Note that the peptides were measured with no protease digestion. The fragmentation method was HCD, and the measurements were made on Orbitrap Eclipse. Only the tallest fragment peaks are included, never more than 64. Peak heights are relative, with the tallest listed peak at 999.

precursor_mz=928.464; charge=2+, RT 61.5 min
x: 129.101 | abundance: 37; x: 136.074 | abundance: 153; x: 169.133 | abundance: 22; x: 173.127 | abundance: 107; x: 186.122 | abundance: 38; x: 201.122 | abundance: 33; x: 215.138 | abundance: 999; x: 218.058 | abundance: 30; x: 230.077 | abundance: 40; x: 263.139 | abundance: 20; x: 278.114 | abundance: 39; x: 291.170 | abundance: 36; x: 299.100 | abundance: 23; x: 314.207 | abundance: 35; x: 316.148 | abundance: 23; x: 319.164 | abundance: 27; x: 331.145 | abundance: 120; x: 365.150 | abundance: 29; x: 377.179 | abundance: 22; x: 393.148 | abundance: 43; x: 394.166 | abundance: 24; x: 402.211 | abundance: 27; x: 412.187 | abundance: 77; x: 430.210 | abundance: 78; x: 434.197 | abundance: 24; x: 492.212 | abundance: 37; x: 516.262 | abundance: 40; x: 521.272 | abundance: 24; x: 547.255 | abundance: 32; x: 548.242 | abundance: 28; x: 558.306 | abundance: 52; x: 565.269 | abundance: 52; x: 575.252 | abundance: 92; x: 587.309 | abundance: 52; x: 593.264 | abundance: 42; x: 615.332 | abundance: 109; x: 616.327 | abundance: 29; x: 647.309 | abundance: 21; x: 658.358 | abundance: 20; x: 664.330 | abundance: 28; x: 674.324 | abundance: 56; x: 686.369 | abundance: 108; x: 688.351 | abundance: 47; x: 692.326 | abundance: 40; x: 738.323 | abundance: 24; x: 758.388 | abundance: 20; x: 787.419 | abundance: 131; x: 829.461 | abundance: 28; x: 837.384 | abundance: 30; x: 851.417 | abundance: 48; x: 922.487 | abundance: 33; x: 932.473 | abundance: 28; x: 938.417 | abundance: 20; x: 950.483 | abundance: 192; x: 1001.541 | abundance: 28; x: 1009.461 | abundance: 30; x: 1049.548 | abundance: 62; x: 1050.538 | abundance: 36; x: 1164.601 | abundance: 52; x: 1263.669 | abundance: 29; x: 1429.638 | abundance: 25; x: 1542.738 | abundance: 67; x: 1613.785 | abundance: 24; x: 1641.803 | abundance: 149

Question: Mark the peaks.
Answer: y2 (215.138), y3 (314.207), y8 (829.461), y10 (1001.541), y11 (1164.601), y12 (1263.669), b2 (201.122), b3 (316.148), b6 (593.264), b7 (692.326), b14 (1429.638), b15 (1542.738), b16 (1641.803), b5-H2O (412.187), b6-H2O (575.252), b7-H2O (674.324), b8-H2O (837.384), b9-H2O (938.417), b10-H2O (1009.461), a2 (173.127), a7 (664.330), a16 (1613.785), GK internal (186.122), C[Carbamidomethyl]G internal (218.058), DGG internal (230.077), YV internal (263.139), GGY internal (278.114), C[Carbamidomethyl]GL internal (331.145), GGYV internal (377.179), C[Carbamidomethyl]GLV internal (430.210), immonium Y (136.074)

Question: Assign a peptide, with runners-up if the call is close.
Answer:
1) SLDGGYVYTAGKC[Carbamidomethyl]GLVPV, 99%